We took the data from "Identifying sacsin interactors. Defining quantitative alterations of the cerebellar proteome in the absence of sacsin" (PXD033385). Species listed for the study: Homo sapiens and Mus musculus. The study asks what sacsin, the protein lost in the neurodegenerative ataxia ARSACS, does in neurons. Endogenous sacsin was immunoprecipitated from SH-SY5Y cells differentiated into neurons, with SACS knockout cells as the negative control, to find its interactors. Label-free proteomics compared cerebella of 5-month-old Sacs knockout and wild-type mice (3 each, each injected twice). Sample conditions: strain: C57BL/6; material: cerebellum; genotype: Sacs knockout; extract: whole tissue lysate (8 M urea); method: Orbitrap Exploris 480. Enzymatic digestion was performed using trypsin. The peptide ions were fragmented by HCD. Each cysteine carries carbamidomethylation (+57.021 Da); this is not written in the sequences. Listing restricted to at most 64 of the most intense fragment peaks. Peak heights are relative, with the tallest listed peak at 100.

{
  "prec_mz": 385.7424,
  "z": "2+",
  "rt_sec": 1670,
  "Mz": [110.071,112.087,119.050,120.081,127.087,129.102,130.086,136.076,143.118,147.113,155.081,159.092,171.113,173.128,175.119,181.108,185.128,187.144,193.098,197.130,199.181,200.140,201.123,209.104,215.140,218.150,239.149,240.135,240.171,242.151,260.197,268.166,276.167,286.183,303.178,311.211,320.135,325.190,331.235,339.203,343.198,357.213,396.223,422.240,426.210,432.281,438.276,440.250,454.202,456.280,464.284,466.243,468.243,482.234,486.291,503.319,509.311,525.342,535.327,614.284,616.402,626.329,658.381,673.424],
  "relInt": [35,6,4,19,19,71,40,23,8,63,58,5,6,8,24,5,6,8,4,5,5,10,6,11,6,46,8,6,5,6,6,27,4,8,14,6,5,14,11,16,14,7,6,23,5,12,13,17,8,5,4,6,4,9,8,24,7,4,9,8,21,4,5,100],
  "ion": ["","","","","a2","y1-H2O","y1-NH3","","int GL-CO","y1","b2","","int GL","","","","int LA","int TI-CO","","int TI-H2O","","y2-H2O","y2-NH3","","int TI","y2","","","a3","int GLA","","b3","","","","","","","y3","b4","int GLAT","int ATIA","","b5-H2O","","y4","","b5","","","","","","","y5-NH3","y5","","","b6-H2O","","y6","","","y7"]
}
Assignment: PGLATIAK 99%
Molecular formula: C35H63N9O10 | Monoisotopic mass: 769.4698 Da | Mass error: +0.6 ppm | Backbone bonds with an ion: 7 of 7 | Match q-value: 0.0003 | Residues whose order the peaks leave open: none